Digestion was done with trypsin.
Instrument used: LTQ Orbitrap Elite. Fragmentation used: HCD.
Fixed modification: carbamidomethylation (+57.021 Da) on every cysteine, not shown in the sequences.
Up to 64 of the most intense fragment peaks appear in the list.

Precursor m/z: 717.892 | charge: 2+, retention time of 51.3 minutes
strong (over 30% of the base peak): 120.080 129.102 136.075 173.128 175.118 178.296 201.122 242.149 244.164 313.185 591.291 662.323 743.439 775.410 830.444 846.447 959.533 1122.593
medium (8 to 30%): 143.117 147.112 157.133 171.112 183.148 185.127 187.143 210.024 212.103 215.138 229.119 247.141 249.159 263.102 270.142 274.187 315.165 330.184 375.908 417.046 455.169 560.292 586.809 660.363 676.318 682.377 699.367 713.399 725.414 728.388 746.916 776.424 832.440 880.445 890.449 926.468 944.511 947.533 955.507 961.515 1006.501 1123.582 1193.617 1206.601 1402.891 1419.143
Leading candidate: GALAYLALAGEMVR
Confidence in the match: 50%
Other possibilities: GAIAYLALAGEMVR 50%
The I/L forms fit the peaks equally well.
Measured neutral mass: 1433.769 Da
Interpreted peaks for the leading candidate:
175.118,y1
274.187,y2
591.291,y5
662.323,y6
775.410,y7
846.447,y8
959.533,y9
1122.593,y10
1193.617,y11
242.149,b3
313.185,b4
660.363,b7
136.075,Y immonium